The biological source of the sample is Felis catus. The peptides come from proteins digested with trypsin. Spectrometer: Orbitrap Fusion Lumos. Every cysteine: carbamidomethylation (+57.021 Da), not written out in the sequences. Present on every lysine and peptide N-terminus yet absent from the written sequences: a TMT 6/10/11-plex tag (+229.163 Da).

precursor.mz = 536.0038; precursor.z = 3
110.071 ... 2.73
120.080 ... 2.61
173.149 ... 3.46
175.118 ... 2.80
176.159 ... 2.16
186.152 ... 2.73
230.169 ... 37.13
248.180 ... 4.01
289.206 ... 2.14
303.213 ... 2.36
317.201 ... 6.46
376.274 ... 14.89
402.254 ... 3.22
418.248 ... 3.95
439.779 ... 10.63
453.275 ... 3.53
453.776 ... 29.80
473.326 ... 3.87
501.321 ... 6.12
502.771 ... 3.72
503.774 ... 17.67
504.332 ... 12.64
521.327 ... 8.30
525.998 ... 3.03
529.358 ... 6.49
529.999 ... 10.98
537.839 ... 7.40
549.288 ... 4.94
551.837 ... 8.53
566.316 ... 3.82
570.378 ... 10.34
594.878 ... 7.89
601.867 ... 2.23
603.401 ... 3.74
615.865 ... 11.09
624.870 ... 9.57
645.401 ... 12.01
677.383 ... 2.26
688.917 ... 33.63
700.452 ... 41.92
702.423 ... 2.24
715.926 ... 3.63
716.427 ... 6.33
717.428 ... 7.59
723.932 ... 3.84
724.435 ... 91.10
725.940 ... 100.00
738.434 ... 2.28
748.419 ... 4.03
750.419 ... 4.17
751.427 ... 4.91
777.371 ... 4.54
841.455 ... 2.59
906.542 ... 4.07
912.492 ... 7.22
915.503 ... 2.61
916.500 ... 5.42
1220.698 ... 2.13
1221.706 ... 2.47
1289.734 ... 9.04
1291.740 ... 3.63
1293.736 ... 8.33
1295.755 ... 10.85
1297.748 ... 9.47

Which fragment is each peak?
230.17 is intact tag; 289.21 is a1; 317.20 is b1; 376.27 is y1; 418.25 is b2; 453.78 is b4++; 504.33 is y2; 529.36 is y5++; 530.00 is p-H2O+++; 549.29 is b3; 551.84 is b6++; 594.88 is y6++; 603.40 is y3; 615.87 is b7++; 645.40 is y7++; 700.45 is y4; 906.54 is b4

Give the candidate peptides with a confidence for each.
STMKPVQK (99%)

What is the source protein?
78 kDa glucose-regulated protein (HSPA5, A0ABI7ZXH2), residues 337 to 344.

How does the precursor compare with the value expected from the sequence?
A theoretical m/z of 536.0037 puts the error at +0.2 ppm.